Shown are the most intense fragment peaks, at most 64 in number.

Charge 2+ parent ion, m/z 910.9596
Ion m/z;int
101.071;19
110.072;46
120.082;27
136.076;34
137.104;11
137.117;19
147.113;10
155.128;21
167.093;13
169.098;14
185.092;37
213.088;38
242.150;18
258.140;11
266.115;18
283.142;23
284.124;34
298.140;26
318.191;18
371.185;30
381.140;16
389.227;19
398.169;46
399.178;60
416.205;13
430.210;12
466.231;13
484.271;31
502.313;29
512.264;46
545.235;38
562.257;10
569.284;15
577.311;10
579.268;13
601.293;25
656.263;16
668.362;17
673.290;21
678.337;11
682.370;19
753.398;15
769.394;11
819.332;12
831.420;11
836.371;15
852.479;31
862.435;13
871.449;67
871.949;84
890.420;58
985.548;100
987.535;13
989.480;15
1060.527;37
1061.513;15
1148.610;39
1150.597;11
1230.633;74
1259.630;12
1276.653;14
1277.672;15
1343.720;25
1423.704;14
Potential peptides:
1. DPANFQYPAESVLAYK(+8.01) [good]
Modified residues: a heavy SILAC label on K16 | Theoretical neutral mass: 1819.8872 Da | Error: +9.6 ppm | Explained intensity: 45% | Bonds covered: 10 of 15 | Protein's organism: Homo sapiens | Order taken from the database: D1-P2, P8-V12
Ion assignments:
y1: 155.128
y2: 318.191
y3: 389.227
y4: 502.313
y9: 985.548
y10: 1148.610
y11: 1276.653
y13(2+): 769.394
b2: 213.088
b3: 284.124
b4: 398.169
b5: 545.235
b6: 673.290
y1-18: 137.117
y9-18(2+): 484.271
y11-17: 1259.630
b3-18: 266.115
b4-17: 381.140
b6-17: 656.263
b7-17: 819.332
a2: 185.092
PA internal: 169.098
PAN internal: 283.142
PAE internal: 298.140
PANF internal: 430.210
Imm-Q: 101.071
Imm-F: 120.082
Imm-Y: 136.076

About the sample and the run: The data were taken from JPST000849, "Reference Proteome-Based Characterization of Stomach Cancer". In terms of species, the sample is from Homo sapiens. Peptides were produced with trypsin as the protease. Note that the data were acquired on Q Exactive with HCD fragmentation.